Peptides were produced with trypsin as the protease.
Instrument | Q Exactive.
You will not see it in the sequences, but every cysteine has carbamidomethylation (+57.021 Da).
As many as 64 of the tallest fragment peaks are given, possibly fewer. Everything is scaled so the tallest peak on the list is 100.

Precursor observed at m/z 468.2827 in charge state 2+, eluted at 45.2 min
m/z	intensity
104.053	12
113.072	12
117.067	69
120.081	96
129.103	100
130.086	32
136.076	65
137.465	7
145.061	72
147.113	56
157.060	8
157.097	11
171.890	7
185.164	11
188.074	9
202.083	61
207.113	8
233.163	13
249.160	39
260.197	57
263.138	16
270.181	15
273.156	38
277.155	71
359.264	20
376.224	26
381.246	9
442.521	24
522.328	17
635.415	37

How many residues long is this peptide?
It contains 9 residues.

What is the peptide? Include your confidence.
SGGVLYVIK
Estimated confidence: 0.99
Next best: none found

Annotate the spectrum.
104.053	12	n/a
113.072	12	n/a
117.067	69	a2
120.081	96	n/a
129.103	100	y1-H2O
130.086	32	y1-NH3
136.076	65	imm. Y
137.465	7	n/a
145.061	72	b2
147.113	56	y1
157.060	8	n/a
157.097	11	internal GV
171.890	7	n/a
185.164	11	n/a
188.074	9	n/a
202.083	61	b3
207.113	8	n/a
233.163	13	n/a
249.160	39	internal LY-CO
260.197	57	y2
263.138	16	internal YV
270.181	15	internal GVL
273.156	38	n/a
277.155	71	internal LY
359.264	20	y3
376.224	26	internal VLY
381.246	9	n/a
442.521	24	n/a
522.328	17	y4
635.415	37	y5

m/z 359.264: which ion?
The peak at m/z 359.264 is y3: the last 3 residues (VIK), charge 1+.